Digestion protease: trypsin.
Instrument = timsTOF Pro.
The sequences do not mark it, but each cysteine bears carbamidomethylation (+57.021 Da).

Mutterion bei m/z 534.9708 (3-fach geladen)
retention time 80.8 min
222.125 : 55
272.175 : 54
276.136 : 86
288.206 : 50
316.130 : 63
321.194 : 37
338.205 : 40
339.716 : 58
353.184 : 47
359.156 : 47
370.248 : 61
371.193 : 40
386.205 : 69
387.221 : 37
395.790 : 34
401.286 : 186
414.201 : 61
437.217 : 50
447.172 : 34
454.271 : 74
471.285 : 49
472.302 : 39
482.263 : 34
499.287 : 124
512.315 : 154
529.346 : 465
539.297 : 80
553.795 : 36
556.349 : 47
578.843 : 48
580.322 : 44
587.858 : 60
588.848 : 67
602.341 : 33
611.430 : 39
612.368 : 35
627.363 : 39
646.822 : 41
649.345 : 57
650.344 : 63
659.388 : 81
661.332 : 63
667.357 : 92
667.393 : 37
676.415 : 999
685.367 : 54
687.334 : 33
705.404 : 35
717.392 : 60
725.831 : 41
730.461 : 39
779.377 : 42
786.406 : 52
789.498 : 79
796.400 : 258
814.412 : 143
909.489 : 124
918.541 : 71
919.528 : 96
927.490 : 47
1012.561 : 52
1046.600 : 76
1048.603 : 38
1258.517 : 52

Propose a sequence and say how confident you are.
EWIKQEIFQLLR, probability 99%

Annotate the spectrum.
| m/z | ion |
|---|---|
| 676.415 | y5 |
| 529.346 | y4 |
| 796.400 | b6-18 |
| 401.286 | y3 |
| 512.315 | y4-17 |
| 814.412 | b6 |
| 499.287 | internal IKQE |
| 909.489 | b7-18 |
| 667.357 | b5-18 |
| 276.136 | internal FQ |
| 659.388 | y5-17 |
| 539.297 | b4-18 |
| 789.498 | y6 |
| 1046.600 | y8 |
| 918.541 | y7 |
| 386.205 | internal KQE |
| 316.130 | b2 |
| 649.345 | b10-18(2+) |
| 685.367 | b5 |
| 288.206 | y2 |
| 578.843 | y9-18(2+) |
| 353.184 | internal QEI-18 |
| 927.490 | b7 |
| 371.193 | internal QEI |